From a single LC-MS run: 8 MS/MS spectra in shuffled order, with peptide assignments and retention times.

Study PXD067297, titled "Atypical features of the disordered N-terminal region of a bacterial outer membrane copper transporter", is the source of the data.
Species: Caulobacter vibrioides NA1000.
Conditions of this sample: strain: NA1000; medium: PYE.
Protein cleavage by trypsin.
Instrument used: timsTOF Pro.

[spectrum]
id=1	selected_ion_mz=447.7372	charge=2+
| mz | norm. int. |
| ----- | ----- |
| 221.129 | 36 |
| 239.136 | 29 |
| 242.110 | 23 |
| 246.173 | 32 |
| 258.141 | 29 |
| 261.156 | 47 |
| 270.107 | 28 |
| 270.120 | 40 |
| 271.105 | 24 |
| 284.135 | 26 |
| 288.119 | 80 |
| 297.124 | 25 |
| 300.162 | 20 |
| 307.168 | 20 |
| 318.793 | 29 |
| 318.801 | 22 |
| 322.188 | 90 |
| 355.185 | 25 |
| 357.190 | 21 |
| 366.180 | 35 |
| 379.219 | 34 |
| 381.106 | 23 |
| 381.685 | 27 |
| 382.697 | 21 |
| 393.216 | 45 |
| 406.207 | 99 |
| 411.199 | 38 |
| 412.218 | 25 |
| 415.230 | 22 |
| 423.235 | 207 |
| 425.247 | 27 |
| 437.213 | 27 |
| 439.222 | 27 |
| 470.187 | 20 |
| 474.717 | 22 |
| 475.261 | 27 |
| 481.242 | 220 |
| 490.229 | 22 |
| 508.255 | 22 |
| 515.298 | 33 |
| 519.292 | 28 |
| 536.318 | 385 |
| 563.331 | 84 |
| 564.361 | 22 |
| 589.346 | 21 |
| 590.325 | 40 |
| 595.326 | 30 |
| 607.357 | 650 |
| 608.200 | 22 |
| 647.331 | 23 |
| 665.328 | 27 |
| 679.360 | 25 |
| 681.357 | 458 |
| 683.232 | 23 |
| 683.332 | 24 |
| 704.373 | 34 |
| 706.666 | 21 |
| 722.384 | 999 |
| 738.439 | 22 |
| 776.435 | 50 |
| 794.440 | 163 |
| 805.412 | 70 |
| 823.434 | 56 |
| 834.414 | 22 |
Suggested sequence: ATDALTFR
Assignment confidence: firm
Fragment assignments: 322.188 (y(2)); 423.235 (y(3)); 536.318 (y(4)); 607.357 (y(5)); 722.384 (y(6)); 823.434 (y(7)); 412.218 (y(7)^2); 288.119 (b(3)); 406.207 (y(3)-NH3); 519.292 (y(4)-NH3); 589.346 (y(5)-H2O); 590.325 (y(5)-NH3); 704.373 (y(6)-H2O); 270.107 (b(3)-H2O); 439.222 (precursor-NH3^2)
RT: 25.8 min

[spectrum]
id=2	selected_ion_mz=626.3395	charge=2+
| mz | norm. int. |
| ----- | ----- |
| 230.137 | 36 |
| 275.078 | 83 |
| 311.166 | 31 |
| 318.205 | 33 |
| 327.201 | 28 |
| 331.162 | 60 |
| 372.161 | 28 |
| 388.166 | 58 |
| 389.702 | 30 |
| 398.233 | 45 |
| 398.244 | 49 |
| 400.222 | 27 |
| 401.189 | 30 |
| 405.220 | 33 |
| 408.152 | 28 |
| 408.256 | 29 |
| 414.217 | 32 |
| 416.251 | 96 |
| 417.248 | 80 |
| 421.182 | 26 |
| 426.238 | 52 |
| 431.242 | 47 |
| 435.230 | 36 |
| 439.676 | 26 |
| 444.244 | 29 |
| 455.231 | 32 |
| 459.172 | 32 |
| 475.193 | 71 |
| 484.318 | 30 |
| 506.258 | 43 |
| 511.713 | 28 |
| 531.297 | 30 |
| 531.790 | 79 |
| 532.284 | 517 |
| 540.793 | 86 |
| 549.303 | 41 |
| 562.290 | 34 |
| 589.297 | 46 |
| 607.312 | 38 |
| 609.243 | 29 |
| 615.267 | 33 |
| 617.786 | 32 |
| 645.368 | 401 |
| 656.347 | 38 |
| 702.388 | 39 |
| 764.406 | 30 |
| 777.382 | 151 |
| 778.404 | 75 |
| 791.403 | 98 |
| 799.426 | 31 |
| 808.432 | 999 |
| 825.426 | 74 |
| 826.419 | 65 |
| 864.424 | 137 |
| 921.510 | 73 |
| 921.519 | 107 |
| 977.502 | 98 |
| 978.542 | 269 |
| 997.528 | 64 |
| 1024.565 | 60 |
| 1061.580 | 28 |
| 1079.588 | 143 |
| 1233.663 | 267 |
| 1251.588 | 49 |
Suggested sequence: TATGIYLTNAAR
Assignment confidence: firm
Fragment assignments: 431.242 (y(4)); 532.284 (y(5)); 645.368 (y(6)); 808.432 (y(7)); 921.519 (y(8)); 978.542 (y(9)); 1079.588 (y(10)); 331.162 (b(4)); 444.244 (b(5)); 607.312 (b(6)); 791.403 (y(7)-NH3); 1061.580 (y(10)-H2O); 531.297 (y(10)-H2O^2); 531.790 (y(10)-NH3^2); 426.238 (b(5)-H2O); 589.297 (b(6)-H2O); 702.388 (b(7)-H2O); 416.251 (a(5)); 400.222 (internal LTNA)
RT: 27.8 min

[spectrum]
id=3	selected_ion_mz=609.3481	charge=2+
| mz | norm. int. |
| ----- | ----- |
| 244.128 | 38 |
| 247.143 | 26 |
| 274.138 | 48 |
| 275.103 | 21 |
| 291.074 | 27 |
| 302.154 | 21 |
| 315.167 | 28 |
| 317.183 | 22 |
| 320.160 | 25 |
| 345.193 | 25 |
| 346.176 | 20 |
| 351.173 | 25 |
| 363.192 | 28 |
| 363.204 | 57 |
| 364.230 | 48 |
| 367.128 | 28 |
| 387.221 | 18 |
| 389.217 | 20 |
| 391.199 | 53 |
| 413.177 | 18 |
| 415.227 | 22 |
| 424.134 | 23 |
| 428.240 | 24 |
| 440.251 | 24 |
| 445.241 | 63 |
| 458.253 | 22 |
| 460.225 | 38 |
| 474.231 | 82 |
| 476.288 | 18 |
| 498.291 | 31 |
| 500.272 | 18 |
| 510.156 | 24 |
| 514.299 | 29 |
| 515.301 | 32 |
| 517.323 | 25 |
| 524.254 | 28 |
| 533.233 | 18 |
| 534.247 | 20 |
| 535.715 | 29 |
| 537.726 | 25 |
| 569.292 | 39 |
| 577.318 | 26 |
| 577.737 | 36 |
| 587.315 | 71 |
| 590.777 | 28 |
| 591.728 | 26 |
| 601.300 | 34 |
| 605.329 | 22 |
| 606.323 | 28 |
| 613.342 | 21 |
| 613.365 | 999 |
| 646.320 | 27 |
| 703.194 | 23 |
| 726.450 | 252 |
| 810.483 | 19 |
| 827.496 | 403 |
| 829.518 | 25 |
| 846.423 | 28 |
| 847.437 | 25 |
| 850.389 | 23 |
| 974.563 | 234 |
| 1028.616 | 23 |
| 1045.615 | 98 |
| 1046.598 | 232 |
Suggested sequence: TAAFTLPLIDR
Assignment confidence: firm
Fragment assignments: 613.365 (y(5)); 726.450 (y(6)); 827.496 (y(7)); 974.563 (y(8)); 1045.615 (y(9)); 244.128 (b(3)); 391.199 (b(4)); 605.329 (b(6)); 514.299 (y(9)-H2O^2); 474.231 (b(5)-H2O); 587.315 (b(6)-H2O); 363.204 (a(4)); 320.160 (internal AFT)
RT: 47.9 min

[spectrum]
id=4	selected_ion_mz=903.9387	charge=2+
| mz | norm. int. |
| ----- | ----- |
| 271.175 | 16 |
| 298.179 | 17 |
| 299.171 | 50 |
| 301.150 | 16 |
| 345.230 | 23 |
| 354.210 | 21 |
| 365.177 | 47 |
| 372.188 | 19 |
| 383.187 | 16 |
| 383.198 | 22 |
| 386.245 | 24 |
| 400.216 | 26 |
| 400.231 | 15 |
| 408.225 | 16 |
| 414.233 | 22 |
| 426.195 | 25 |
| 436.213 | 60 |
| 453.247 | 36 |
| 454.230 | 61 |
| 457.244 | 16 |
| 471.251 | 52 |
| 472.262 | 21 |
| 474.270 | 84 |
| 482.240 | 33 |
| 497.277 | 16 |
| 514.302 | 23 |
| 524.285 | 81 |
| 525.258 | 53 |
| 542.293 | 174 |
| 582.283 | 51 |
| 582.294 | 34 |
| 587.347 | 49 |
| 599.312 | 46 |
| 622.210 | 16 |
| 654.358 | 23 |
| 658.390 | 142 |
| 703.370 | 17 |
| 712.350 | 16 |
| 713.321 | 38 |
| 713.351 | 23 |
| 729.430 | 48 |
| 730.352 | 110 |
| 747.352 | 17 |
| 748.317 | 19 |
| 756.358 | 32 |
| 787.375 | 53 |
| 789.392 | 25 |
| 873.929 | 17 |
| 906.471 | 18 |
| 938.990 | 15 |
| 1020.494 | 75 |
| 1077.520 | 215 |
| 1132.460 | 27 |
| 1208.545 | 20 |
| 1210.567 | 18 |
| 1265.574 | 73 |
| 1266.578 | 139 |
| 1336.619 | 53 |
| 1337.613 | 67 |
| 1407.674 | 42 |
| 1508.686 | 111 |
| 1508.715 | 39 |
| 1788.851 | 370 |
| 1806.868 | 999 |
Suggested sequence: QAVTAAGMGC(cam)MAALEAVR
Assignment confidence: firm
Fragment assignments: 345.230 (y(3)); 474.270 (y(4)); 587.347 (y(5)); 658.390 (y(6)); 729.430 (y(7)); 1020.494 (y(9)); 1077.520 (y(10)); 1208.545 (y(11)); 1265.574 (y(12)); 1336.619 (y(13)); 1407.674 (y(14)); 1508.715 (y(15)); 299.171 (b(3)); 400.216 (b(4)); 471.251 (b(5)); 542.293 (b(6)); 599.312 (b(7)); 730.352 (b(8)); 787.375 (b(9)); 457.244 (y(4)-NH3); 383.187 (b(4)-NH3); 453.247 (b(5)-H2O); 454.230 (b(5)-NH3); 524.285 (b(6)-H2O); 525.258 (b(6)-NH3); 582.283 (b(7)-NH3); 712.350 (b(8)-H2O); 713.321 (b(8)-NH3); 1132.460 (b(12)-NH3); 271.175 (a(3)); 514.302 (a(6)); 1806.868 (precursor); 301.150 (internal TAAG); 1337.613 (y(13) M+1)
RT: 41.4 min

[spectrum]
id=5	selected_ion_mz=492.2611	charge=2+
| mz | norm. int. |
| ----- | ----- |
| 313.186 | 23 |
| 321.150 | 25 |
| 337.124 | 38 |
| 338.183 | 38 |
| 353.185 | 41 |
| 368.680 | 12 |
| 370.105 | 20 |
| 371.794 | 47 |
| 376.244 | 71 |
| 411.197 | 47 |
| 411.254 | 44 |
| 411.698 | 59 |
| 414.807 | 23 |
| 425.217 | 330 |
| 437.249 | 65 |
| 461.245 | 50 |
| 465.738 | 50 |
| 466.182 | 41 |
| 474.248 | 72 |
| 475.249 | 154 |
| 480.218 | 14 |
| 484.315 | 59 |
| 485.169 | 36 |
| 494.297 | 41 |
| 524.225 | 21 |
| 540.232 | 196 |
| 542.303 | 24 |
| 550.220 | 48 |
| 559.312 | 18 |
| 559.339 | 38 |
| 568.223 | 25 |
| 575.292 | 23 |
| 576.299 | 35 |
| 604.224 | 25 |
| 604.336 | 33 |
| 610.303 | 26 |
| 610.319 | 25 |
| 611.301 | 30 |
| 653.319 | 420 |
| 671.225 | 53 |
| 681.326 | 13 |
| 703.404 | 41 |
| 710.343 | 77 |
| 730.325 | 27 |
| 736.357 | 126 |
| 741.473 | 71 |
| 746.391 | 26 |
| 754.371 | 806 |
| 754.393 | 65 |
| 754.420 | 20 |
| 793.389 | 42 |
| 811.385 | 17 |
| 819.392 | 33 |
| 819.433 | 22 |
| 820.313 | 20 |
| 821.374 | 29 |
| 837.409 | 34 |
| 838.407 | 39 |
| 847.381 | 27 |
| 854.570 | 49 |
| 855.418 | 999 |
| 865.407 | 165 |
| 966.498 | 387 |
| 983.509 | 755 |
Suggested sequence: KTTLDSYR
Assignment confidence: firm
Fragment assignments: 338.183 (y(2)); 425.217 (y(3)); 540.232 (y(4)); 653.319 (y(5)); 754.371 (y(6)); 855.418 (y(7)); 559.312 (b(5)); 321.150 (y(2)-NH3); 736.357 (y(6)-H2O); 368.680 (y(6)-H2O^2); 837.409 (y(7)-H2O); 838.407 (y(7)-NH3); 313.186 (b(3)-H2O); 983.509 (precursor)
RT: 12.9 min

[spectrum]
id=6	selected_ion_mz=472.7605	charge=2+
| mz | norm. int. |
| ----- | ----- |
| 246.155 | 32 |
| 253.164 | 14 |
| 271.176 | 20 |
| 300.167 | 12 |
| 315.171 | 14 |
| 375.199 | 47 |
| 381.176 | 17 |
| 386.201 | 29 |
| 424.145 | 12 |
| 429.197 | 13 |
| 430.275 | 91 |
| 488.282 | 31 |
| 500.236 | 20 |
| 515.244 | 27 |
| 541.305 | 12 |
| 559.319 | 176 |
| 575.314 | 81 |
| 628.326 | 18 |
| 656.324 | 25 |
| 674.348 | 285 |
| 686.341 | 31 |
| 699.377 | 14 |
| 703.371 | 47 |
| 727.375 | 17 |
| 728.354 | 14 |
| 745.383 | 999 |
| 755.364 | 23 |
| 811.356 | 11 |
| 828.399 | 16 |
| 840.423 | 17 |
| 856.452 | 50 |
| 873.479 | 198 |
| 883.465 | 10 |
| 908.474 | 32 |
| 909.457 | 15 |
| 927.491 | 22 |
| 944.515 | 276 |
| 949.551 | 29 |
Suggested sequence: AKADELAAR
Assignment confidence: firm
Fragment assignments: 246.155 (y(2)); 430.275 (y(4)); 559.319 (y(5)); 674.348 (y(6)); 745.383 (y(7)); 873.479 (y(8)); 271.176 (b(3)); 386.201 (b(4)); 515.244 (b(5)); 628.326 (b(6)); 300.167 (y(3)-NH3); 541.305 (y(5)-H2O); 727.375 (y(7)-H2O); 728.354 (y(7)-NH3); 856.452 (y(8)-NH3); 253.164 (b(3)-H2O); 944.515 (precursor); 429.197 (internal ADEL)
Looks chimeric with: ENQSLEAR [z=2] - 375.199 (y(3)); 488.282 (y(4)); 575.314 (y(5)); 703.371 (y(6))
RT: 10.4 min

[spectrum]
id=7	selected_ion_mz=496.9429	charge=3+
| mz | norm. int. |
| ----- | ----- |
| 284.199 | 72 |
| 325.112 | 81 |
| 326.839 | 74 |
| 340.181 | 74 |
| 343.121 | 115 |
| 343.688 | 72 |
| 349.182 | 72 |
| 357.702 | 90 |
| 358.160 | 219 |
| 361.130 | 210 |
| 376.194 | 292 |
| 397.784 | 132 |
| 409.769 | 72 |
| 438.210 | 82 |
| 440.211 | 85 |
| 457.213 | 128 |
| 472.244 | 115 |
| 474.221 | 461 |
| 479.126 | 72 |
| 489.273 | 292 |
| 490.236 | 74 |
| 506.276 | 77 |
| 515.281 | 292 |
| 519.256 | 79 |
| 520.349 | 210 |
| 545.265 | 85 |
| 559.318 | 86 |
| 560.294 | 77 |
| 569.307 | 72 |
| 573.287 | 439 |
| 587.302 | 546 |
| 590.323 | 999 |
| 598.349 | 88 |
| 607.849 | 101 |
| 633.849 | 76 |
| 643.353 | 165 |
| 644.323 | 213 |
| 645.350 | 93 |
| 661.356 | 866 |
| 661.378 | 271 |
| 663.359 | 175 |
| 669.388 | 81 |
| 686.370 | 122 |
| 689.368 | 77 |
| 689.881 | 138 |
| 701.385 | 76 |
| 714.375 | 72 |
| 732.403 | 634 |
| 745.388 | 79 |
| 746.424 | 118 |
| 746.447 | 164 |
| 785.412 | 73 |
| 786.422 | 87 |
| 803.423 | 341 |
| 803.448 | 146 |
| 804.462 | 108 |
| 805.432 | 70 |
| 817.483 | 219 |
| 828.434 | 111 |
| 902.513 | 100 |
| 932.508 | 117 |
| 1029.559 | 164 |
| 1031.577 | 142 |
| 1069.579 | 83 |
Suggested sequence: ISDSAIVAAATLSNR
Assignment confidence: good
Fragment assignments: 376.194 (y(3)); 489.273 (y(4)); 590.323 (y(5)); 661.356 (y(6)); 732.403 (y(7)); 803.448 (y(8)); 902.513 (y(9)); 474.221 (b(5)); 587.302 (b(6)); 686.370 (b(7)); 828.434 (b(9)); 472.244 (y(4)-NH3); 643.353 (y(6)-H2O); 357.702 (y(7)-H2O^2); 785.412 (y(8)-H2O); 786.422 (y(8)-NH3); 1069.579 (y(11)-NH3)
RT: 37.6 min

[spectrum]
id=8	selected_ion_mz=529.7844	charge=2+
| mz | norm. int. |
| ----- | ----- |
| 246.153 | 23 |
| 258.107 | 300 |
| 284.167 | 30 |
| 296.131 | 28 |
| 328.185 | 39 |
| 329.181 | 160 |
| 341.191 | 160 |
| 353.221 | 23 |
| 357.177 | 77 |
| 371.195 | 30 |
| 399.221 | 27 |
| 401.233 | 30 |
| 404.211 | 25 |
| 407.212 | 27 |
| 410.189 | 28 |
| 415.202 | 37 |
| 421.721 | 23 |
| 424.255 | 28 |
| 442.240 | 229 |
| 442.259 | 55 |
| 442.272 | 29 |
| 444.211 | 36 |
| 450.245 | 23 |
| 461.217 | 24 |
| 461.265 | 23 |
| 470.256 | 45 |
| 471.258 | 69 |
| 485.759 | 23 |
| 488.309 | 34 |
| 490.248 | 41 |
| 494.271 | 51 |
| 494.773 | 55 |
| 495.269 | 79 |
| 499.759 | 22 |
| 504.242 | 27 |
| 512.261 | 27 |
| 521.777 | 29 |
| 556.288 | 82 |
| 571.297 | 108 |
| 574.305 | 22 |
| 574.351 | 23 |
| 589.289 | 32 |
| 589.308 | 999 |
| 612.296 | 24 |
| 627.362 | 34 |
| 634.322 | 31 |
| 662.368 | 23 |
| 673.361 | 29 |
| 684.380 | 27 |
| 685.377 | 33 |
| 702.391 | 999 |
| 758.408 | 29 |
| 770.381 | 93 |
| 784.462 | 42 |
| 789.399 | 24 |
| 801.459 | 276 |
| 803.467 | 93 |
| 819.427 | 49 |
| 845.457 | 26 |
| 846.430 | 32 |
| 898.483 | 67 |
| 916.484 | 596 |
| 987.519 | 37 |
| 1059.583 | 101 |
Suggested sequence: AADVLFTGHK
Assignment confidence: firm
Fragment assignments: 284.167 (y(2)); 341.191 (y(3)); 442.240 (y(4)); 589.308 (y(5)); 702.391 (y(6)); 801.459 (y(7)); 401.233 (y(7)^2); 916.484 (y(8)); 987.519 (y(9)); 494.271 (y(9)^2); 258.107 (b(3)); 357.177 (b(4)); 470.256 (b(5)); 571.297 (y(5)-H2O); 684.380 (y(6)-H2O); 898.483 (y(8)-H2O); 485.759 (y(9)-NH3^2); 329.181 (a(4)); 328.185 (internal DVL); 399.221 (internal ADVL); 494.773 (y(9)^2 M+1)
RT: 22.7 min